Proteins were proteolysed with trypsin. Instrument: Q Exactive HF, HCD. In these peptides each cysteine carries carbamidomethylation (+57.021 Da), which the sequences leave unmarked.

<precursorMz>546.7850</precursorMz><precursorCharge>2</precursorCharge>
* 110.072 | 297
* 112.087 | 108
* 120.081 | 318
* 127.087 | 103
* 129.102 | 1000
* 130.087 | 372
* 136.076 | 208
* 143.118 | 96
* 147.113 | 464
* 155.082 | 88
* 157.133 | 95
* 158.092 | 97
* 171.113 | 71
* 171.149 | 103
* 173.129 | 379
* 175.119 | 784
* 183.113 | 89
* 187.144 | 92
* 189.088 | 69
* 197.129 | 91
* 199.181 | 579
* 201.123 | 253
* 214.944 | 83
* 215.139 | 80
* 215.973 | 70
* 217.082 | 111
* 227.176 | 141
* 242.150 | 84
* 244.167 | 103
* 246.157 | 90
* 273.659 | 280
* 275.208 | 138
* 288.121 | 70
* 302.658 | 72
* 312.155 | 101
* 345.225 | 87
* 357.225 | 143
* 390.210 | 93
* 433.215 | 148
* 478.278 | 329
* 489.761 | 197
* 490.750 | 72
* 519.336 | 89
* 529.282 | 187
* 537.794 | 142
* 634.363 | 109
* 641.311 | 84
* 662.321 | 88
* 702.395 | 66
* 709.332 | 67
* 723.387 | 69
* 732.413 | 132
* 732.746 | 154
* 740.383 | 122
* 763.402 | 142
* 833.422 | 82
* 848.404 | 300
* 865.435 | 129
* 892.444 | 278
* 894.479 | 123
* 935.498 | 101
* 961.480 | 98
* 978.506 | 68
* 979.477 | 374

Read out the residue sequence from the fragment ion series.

The neutral mass calculated from the precursor m/z 546.7850 and charge 2+ is 1091.555 Da.

Reading from the C-terminal end, the y series starts at water plus a proton (19.018):
y1 147.113: +128.095 = K
y2 275.208: +128.095 = K
y4 519.336: +244.128 = perhaps F + P, or L/I + M (order unknown)
y5 634.363: +115.027 = D
y6 763.402: +129.039 = E
y7 892.444: +129.042 = E
y8 979.477: +87.033 = S
Last y -> MH+ (whole peptide): 113.09 = L/I

The steps fix LSEED[gap 244.128]KK, where a mass stands for residues that they leave open. Leu and Ile weigh the same, so both are written L.

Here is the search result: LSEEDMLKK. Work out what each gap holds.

Gap 244.128 -> ML (244.125)
The whole peptide comes to 1091.553 Da, against 1091.555 measured.

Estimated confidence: 99%
Assignments: 129.102 (y1-H2O), 130.087 (y1-NH3), 147.113 (y1), 173.129 (a2), 183.113 (b2-H2O), 201.123 (b2), 275.208 (y2), 312.155 (b3-H2O), 519.336 (y4), 634.363 (y5), 763.402 (y6), 892.444 (y7), 979.477 (y8)